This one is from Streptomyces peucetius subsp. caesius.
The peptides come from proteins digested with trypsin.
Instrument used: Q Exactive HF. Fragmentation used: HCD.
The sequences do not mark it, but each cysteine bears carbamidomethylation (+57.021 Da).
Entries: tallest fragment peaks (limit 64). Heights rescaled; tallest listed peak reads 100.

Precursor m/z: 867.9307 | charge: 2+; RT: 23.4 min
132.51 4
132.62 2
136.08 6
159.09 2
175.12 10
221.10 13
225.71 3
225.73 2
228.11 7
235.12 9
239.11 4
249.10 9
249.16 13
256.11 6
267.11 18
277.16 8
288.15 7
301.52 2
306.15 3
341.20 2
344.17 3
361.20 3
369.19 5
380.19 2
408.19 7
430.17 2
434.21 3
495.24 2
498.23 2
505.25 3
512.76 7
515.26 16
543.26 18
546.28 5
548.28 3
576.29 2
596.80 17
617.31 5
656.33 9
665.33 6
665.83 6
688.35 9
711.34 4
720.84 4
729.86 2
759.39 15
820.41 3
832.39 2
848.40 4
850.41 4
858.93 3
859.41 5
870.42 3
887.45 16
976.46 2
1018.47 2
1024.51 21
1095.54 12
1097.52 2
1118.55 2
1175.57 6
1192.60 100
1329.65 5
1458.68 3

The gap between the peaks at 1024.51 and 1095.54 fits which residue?
gap=71.03; residue=alanine (A); residue mass=71.04

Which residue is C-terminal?
Arginine, written R.

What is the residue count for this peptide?
15 residues in total.

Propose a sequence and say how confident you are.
{"YIEHPAHQAAAGQWR": "99%"}

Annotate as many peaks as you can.
136.08 = immonium Y; 159.09 = immonium W; 175.12 = y1; 235.12 = HP internal; 239.11 = EH-CO internal; 249.10 = EH-H2O internal; 249.16 = a2; 267.11 = EH internal; 277.16 = b2; 306.15 = HPA internal; 344.17 = y2-NH3; 361.20 = y2; 380.19 = IEH internal; 434.21 = PAHQ internal; 512.76 = y9++; 515.26 = a4; 543.26 = b4; 546.28 = y4; 548.28 = y10++; 576.29 = PAHQAA internal; 596.80 = y11++; 617.31 = y5; 665.33 = y12++; 665.83 = y12++ M+1; 688.35 = y6; 711.34 = b6; 720.84 = y13-H2O++; 729.86 = y13++; 759.39 = y7; 820.41 = a7; 848.40 = b7; 858.93 = precursor-H2O++; 859.41 = precursor-NH3++; 870.42 = y8-NH3; 887.45 = y8; 976.46 = b8; 1024.51 = y9; 1095.54 = y10; 1118.55 = b10; 1175.57 = y11-NH3; 1192.60 = y11; 1329.65 = y12; 1458.68 = y13

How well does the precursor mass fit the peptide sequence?
The error is +4.7 ppm relative to the theoretical m/z of 867.9266.